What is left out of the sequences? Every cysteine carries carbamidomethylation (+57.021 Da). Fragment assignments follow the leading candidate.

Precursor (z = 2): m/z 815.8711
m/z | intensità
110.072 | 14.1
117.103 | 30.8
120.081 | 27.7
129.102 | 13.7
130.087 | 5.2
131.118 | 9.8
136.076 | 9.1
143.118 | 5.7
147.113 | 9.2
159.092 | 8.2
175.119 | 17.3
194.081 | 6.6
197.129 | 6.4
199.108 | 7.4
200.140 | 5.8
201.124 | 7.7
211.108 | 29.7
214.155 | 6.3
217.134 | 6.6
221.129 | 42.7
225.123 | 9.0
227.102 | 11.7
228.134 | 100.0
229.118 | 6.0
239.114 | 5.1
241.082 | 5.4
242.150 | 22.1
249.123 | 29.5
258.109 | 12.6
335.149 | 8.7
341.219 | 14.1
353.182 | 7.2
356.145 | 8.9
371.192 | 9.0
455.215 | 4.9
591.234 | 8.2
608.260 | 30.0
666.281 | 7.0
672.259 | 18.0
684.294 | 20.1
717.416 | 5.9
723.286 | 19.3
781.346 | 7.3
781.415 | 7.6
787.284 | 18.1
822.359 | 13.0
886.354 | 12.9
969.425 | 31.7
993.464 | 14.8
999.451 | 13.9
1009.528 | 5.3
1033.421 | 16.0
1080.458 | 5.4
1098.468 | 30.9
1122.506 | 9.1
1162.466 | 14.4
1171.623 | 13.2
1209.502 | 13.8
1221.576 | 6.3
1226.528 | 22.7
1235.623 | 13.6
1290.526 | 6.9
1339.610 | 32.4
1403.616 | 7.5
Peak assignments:
m/z 120.081: immonium F
m/z 159.092: immonium W
m/z 175.119: y1
m/z 200.140: a2
m/z 211.108: b2-NH3
m/z 228.134: b2
m/z 335.149: y2
m/z 341.219: b3
m/z 353.182: LQE-H2O internal
m/z 371.192: LQE internal
m/z 608.260: y4-CH4SO
m/z 672.259: y4
m/z 723.286: y5-CH4SO
m/z 787.284: y5
m/z 822.359: y6-CH4SO
m/z 886.354: y6
m/z 969.425: y7-CH4SO
m/z 1033.421: y7
m/z 1098.468: y8-CH4SO
m/z 1162.466: y8
m/z 1226.528: y9-CH4SO
m/z 1290.526: y9
m/z 1339.610: y10-CH4SO
m/z 1403.616: y10
Peptide call: VQLQEFVDW(kyn)M(ox)CR
Assignment confidence: 0.90
Calculated monoisotopic mass: 1629.7279 Da; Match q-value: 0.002; Precursor neutral mass: 1629.728 Da; Order not fixed by the main ion series: V1-Q2, W9-M10

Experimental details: Organisms in this study: Spodoptera frugiperda and Trichoplusia ni. The sample: strain: Sf21; material: cells; extract: tryptic peptides, high pH reversed-phase prefractionated; method: MaxQuant Andromeda peak list, HCD FTMS. For digestion, trypsin was used. Note that fragments of known charge are reported as if singly charged.